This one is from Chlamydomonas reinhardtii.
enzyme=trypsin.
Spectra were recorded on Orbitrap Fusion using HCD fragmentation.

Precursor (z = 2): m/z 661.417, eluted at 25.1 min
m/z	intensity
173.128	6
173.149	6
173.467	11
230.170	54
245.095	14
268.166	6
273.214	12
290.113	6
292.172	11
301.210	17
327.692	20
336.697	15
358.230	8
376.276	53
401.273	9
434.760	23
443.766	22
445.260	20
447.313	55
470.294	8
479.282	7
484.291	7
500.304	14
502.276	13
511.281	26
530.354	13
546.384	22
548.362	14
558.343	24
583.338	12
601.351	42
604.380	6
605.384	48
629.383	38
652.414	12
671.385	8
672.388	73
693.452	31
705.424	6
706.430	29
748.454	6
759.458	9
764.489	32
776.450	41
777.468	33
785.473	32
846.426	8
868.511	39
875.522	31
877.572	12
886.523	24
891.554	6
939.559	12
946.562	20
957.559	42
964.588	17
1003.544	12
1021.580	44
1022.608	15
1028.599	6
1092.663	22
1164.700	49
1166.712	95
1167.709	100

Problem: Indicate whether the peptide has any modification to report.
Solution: Yes, a TMT 6/10/11-plex tag on the N-terminus and a TMT 6/10/11-plex tag on K9.

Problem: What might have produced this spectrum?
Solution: [TMT6plex]-AGSLAFVAK[TMT6plex] (99%)

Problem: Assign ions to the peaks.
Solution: 230.17 is whole tag | 273.21 is a1 | 301.21 is b1 | 358.23 is b2 | 376.28 is y1 | 445.26 is b3 | 447.31 is y2 | 530.35 is a4 | 546.38 is y3 | 558.34 is b4 | 629.38 is b5 | 652.41 is p-H2O++ | 693.45 is y4 | 748.45 is a6 | 764.49 is y5 | 776.45 is b6 | 875.52 is b7 | 877.57 is y6 | 946.56 is b8